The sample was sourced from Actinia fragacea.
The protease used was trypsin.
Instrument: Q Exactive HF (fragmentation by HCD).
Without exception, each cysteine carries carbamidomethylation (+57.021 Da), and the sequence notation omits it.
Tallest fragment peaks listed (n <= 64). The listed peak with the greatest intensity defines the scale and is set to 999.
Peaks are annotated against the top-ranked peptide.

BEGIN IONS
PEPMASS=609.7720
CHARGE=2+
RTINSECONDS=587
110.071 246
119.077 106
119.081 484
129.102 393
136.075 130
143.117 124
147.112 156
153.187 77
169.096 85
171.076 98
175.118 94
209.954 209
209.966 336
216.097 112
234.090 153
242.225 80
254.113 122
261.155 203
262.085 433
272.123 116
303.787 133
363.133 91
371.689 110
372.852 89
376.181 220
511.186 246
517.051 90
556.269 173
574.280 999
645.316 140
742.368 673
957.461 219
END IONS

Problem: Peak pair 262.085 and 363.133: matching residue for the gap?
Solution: Measured gap 101.048 versus residue mass 101.048: a match to threonine (T).

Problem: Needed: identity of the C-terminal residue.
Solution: The residue is lysine (K).

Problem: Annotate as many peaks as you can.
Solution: 147.112 y1 +K; 261.155 y3 +GG; 376.181 y4 +N[Deamidated]; 645.316 y7 +TPA; 742.368 y8 +P; 371.689 y8^2; 957.461 y10 +TN; 262.085 b2 +TC; 363.133 b3 +T; 129.102 y1-18; 234.090 a2

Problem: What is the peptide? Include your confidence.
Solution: TCTNPTPAN[Deamidated]GGK
Chance of being right: 0.98